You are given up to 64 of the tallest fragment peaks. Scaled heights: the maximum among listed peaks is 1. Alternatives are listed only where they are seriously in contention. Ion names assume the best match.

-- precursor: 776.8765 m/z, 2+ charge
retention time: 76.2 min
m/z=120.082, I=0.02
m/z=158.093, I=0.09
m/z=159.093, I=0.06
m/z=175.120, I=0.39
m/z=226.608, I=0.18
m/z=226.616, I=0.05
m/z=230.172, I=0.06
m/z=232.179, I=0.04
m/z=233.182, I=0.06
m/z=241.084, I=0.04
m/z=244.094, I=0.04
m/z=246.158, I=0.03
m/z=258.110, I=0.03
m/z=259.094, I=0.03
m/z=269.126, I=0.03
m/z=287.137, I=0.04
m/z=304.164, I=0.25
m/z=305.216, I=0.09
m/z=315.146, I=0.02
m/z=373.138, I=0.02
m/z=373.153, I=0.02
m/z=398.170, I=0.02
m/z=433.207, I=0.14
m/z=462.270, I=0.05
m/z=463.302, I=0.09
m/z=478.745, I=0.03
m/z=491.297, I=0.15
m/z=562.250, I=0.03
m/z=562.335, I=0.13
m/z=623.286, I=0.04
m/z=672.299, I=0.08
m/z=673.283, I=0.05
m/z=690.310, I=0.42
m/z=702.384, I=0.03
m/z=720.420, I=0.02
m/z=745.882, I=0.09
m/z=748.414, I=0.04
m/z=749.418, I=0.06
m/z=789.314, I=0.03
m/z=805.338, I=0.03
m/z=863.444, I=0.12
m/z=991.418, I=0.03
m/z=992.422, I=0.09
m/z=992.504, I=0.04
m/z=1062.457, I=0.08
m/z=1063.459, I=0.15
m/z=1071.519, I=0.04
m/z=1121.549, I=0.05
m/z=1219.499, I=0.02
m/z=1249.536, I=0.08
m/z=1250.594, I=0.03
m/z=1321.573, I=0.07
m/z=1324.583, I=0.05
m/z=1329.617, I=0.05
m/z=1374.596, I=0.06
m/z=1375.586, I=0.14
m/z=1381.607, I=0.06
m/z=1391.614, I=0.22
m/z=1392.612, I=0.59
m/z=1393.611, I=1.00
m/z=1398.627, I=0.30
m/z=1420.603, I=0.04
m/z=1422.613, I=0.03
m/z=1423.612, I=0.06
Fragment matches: 175.120 y1 +R | 304.164 y2 +E | 433.207 y3 +E | 562.250 y4 +E | 690.310 y5 +Q | 805.338 y6 +D | 991.418 y7 +W | 1062.457 y8 +A | 491.297 b1 +[TMTpro]-W | 562.335 b2 +A | 748.414 b3 +W | 863.444 b4 +D | 158.093 y1-NH3 | 287.137 y2-NH3 | 672.299 y5-H2O | 673.283 y5-NH3 | 463.302 a1 | 720.420 a3 | 373.138 internal DQE | 373.153 internal AWD | 159.093 W immonium | 305.216 intact tag
Hits:
* [TMTpro]-WAWDQEEER (0.99)
Modifications: a TMTpro tag on the N-terminus | Backbone bonds with an ion: 8 of 8 | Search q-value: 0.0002 | Precursor neutral mass: 1551.738 Da | Residues the ladder does not order: none

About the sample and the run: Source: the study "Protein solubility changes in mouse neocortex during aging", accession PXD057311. Species of origin: Mus musculus. Sample details: run type: fraction series; material: neocortex; fraction: basic pH fraction 64. Digestion enzyme: trypsin. For these measurements the instrument was Orbitrap Exploris 480 and fragmentation was done by HCD.